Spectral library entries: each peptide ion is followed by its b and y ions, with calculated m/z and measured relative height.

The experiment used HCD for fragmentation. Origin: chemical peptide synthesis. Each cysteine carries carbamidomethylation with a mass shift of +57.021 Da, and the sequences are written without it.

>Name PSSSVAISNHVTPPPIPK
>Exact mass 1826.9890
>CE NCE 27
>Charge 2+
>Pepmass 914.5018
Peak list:
147.113/5 [y1];
185.092/3 [b2];
244.166/100 [y2];
272.124/4 [b3];
359.156/8 [b4];
454.302/3 [y4];
458.225/7 [b5];
529.262/17 [b6];
551.355/13 [y5];
639.328/4 [b13²⁺];
642.346/9 [b7];
648.408/59 [y6];
685.893/3 [y13²⁺];
687.854/5 [b14²⁺];
736.381/3 [b15²⁺];
749.456/15 [y7];
778.943/3 [y15²⁺];
792.923/11 [b16²⁺];
822.459/5 [y16²⁺];
841.449/2 [b17²⁺];
843.421/3 [b9];
848.524/3 [y8];
865.975/3 [y17²⁺];
980.480/10 [b10];
985.583/6 [y9];
1079.548/14 [b11];
1099.626/6 [y10];
1180.596/47 [b12];
1186.658/27 [y11];
1299.742/9 [y12];
1370.779/15 [y13];
1584.838/27 [b16]

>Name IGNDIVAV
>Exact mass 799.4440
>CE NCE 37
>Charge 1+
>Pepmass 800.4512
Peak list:
118.086/1 [y1];
171.113/19 [b2];
189.123/3 [y2];
285.156/23 [b3];
288.192/1 [y3];
400.183/100 [b4];
513.267/4 [b5];
683.372/1 [b7]

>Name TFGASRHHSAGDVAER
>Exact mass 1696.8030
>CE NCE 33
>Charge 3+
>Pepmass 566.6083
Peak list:
175.119/6 [y1];
249.123/10 [b2];
306.145/3 [b3];
447.720/5 [b8²⁺];
471.225/8 [y9²⁺];
474.267/6 [y4];
491.236/8 [b9²⁺];
526.755/3 [b10²⁺];
555.265/3 [b11²⁺];
612.779/4 [b12²⁺];
646.315/5 [y6];
661.321/8 [y12²⁺];
696.840/5 [y13²⁺];
717.353/18 [y7];
725.351/100 [y14²⁺];
757.374/10 [b7];
798.885/12 [y15²⁺];
804.385/13 [y8]

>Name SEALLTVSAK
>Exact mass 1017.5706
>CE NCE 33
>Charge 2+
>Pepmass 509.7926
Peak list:
147.113/13 [y1];
217.082/100 [b2];
218.150/7 [y2];
288.119/66 [b3];
305.182/26 [y3];
309.695/1 [y6²⁺];
401.203/9 [b4];
404.250/13 [y4];
505.298/39 [y5];
618.382/62 [y6];
731.466/34 [y7];
802.503/73 [y8];
931.546/1 [y9]

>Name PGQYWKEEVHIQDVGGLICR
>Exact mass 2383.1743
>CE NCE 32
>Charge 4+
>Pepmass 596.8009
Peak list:
155.081/7 [b2];
175.119/17 [y1];
224.620/4 [y3²⁺];
281.163/7 [y4²⁺];
283.140/20 [b3];
335.150/29 [y2];
338.184/2 [y6²⁺];
418.868/6 [b10³⁺];
446.203/10 [b4];
448.234/57 [y3];
499.249/14 [b12³⁺];
509.735/2 [b8²⁺];
537.591/56 [b13³⁺];
561.318/12 [y4];
589.621/3 [b15³⁺];
618.339/27 [y5];
627.799/34 [b10²⁺];
632.283/8 [b5];
634.332/6 [y11²⁺];
675.361/100 [y6];
684.341/17 [b11²⁺];
748.370/9 [b12²⁺];
748.388/9 [y13²⁺];
760.378/3 [b6];
763.048/6 [y19³⁺];
774.429/14 [y7];
805.884/38 [b13²⁺];
812.909/10 [y14²⁺];
855.418/6 [b14²⁺];
876.957/4 [y15²⁺];
889.456/28 [y8];
912.439/16 [b16²⁺];
968.981/4 [b17²⁺];
969.996/5 [y16²⁺];
1017.515/11 [y9];
1117.531/6 [b9];
1130.599/6 [y10];
1254.590/3 [b10]

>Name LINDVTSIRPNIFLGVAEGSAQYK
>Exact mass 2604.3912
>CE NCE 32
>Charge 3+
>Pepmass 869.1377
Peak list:
147.113/15 [y1];
227.175/57 [b2];
310.176/32 [y2];
341.218/18 [b3];
438.235/22 [y3];
456.245/35 [b4];
509.272/17 [y4];
596.304/15 [y5];
635.327/7 [y12²⁺];
653.325/50 [y6];
668.883/8 [b12²⁺];
782.368/35 [y7];
853.405/73 [y8];
875.468/10 [y16²⁺];
932.010/12 [y17²⁺];
952.473/17 [y9];
975.526/33 [y18²⁺];
1009.495/59 [y10];
1012.579/11 [b9];
1026.050/100 [y19²⁺];
1075.584/34 [y20²⁺];
1122.579/25 [y11];
1133.097/22 [y21²⁺];
1190.119/92 [y22²⁺];
1223.674/9 [b11];
1483.827/10 [b13]

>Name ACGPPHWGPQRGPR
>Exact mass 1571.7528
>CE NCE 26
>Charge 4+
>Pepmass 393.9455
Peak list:
175.119/4 [y1];
232.075/7 [b2];
289.096/2 [b3];
310.634/15 [b6²⁺];
318.507/1 [y8³⁺];
329.193/6 [y3];
355.706/7 [y6²⁺];
364.193/6 [y9³⁺];
384.217/46 [y7²⁺];
386.149/7 [b4];
396.544/15 [y10³⁺];
403.674/3 [b7²⁺];
432.185/7 [b8²⁺];
477.257/100 [y8²⁺];
483.202/2 [b5];
545.786/18 [y9²⁺];
594.313/17 [y10²⁺];
620.261/10 [b6]

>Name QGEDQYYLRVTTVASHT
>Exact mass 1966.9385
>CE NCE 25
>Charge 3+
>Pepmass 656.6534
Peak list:
120.066/93 [y1];
186.087/9 [b2];
257.124/16 [y2];
315.130/11 [b3];
415.194/18 [y4];
430.157/19 [b4];
486.267/30 [y9²⁺];
514.262/12 [y5];
542.809/44 [y10²⁺];
615.310/46 [y6];
624.341/91 [y11²⁺];
705.872/100 [y12²⁺];
716.357/23 [y7];
769.902/25 [y13²⁺];
827.415/33 [y14²⁺];
891.936/25 [y15²⁺];
920.447/16 [y16²⁺]

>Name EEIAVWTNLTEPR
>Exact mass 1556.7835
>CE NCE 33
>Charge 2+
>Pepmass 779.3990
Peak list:
175.119/4 [y1];
259.092/47 [b2];
272.172/46 [y2];
372.177/22 [b3];
401.214/7 [y3];
443.214/18 [b4];
502.262/9 [y4];
508.762/1 [y8²⁺];
542.282/4 [b5];
615.346/5 [y5];
728.361/2 [b6];
729.389/17 [y6];
829.409/1 [b7];
830.437/42 [y7];
1016.516/100 [y8];
1056.536/1 [b9];
1115.584/35 [y9];
1186.621/32 [y10];
1299.706/5 [y11]

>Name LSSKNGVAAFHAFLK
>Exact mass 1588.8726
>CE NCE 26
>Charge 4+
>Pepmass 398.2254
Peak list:
147.113/10 [y1];
201.123/6 [b2];
260.197/4 [y2];
302.173/2 [y8³⁺];
308.184/9 [y5²⁺];
381.719/10 [y6²⁺];
407.265/4 [y3];
417.237/8 [y7²⁺];
434.915/11 [y12³⁺];
452.756/23 [y8²⁺];
463.926/25 [y13³⁺];
478.302/10 [y4];
481.930/1 [b14³⁺];
488.267/1 [b10²⁺];
492.937/100 [y14³⁺];
502.290/1 [y9²⁺];
530.801/8 [y10²⁺];
587.315/3 [b6];
587.822/12 [y11²⁺];
615.361/12 [y5];
651.870/7 [y12²⁺];
665.849/4 [b13²⁺];
762.430/9 [y6];
833.467/6 [y7];
904.504/10 [y8]